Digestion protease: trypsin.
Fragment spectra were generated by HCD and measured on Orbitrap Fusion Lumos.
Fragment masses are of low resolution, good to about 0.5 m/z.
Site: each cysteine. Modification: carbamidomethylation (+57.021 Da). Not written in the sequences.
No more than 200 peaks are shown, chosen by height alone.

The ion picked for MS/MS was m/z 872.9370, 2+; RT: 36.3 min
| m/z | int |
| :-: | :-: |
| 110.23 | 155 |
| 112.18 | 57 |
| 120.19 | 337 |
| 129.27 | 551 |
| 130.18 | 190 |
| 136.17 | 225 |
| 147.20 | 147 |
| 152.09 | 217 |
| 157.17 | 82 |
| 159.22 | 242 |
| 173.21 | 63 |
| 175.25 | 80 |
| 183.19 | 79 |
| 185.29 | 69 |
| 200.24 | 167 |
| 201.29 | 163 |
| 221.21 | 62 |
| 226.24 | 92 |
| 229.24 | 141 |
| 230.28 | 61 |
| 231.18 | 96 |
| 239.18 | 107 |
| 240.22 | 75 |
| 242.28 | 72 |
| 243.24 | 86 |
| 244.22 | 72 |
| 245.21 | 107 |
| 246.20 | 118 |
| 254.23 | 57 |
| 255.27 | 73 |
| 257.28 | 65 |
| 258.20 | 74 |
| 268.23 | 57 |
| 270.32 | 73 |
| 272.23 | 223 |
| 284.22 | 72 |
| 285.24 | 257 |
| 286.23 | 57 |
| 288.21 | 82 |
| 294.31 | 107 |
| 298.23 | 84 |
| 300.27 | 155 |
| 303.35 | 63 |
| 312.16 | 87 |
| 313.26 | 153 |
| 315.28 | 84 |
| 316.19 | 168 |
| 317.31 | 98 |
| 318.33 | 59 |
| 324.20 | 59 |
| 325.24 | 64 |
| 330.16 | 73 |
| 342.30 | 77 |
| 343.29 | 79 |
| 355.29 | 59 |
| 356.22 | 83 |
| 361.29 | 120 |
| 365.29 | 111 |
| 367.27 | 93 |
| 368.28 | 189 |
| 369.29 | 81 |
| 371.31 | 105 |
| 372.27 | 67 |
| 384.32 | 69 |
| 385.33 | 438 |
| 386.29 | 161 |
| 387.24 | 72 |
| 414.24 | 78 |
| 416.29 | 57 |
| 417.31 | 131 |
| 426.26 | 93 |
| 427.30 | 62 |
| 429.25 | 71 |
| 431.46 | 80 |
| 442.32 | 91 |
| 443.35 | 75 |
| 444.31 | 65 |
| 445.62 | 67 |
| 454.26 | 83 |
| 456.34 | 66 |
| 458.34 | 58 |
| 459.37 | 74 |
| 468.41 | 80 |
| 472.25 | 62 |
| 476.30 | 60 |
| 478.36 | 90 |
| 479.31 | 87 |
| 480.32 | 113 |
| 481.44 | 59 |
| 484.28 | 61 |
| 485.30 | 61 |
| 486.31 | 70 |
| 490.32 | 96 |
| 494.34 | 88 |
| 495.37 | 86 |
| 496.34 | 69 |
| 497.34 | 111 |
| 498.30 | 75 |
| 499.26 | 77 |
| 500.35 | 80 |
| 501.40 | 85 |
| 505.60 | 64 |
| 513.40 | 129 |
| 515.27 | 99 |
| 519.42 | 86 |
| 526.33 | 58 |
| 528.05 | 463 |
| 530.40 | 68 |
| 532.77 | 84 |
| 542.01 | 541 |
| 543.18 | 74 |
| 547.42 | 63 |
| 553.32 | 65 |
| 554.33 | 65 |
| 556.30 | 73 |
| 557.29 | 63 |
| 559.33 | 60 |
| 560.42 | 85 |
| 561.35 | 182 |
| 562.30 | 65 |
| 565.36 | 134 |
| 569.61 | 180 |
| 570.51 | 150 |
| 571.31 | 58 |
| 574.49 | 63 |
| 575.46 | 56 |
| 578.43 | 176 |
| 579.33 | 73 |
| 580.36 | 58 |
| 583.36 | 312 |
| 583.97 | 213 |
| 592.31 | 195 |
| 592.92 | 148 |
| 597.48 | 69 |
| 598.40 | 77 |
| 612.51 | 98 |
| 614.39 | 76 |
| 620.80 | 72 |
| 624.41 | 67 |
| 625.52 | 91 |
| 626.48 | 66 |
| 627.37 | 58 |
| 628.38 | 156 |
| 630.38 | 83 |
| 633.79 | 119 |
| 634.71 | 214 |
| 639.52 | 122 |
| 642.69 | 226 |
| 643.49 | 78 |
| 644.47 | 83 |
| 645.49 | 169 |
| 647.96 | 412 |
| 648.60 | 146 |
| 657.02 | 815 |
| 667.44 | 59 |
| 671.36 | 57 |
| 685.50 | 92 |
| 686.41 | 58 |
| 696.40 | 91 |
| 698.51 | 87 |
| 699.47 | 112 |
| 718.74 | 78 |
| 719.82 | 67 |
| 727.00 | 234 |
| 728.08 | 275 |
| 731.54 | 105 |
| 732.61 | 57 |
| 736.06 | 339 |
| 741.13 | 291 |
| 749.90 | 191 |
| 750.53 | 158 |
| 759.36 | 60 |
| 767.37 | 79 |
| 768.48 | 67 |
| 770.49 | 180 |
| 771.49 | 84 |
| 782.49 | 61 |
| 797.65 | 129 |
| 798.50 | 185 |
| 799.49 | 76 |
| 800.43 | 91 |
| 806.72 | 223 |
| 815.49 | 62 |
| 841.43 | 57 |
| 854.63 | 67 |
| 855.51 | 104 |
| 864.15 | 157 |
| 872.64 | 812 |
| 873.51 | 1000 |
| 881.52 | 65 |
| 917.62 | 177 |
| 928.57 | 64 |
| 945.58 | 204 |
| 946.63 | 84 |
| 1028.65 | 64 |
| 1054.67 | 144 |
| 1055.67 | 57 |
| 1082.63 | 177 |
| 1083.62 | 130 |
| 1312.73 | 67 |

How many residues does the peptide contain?
A total of 14 residues.

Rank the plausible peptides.
RIDKEGVFHTEWLD
Posterior probability: 99%
Could also be: none in contention

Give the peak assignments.
b_11++	657.02
a_1+	129.27
b_9++	542.01
b_3+	385.33
Imm-F	120.19
Imm-W	159.22
b_8+	945.58
b_3-NH3+	368.28
b_7+	798.50
b_9+	1082.63
b_3+ 13C	386.29
precursor-H2O++	864.15
Imm-H	110.23
b_9+ 13C	1083.62
b_4+	513.40
b_6+	699.47
b_3-H2O+	367.27
y_6+	800.43
b_8+ 13C	946.63
b_7+ 13C	799.49
b_2+	270.32
a_2+	242.28
b_11+	1312.73
b_5-H2O+	624.41
b_8-NH3+	928.57
y_8-H2O+	1028.65
y_6-H2O+	782.49
a_6+	671.36

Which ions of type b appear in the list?
b2, b3, b4, b6, b7, b8, b9 and b11.

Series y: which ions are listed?
y6.

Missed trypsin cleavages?
Number missed: 2, directly after R1 and K4.

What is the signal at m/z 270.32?
Ion b_2+ is the peak at m/z 270.32: the first 2 residues (RI), charge 1+.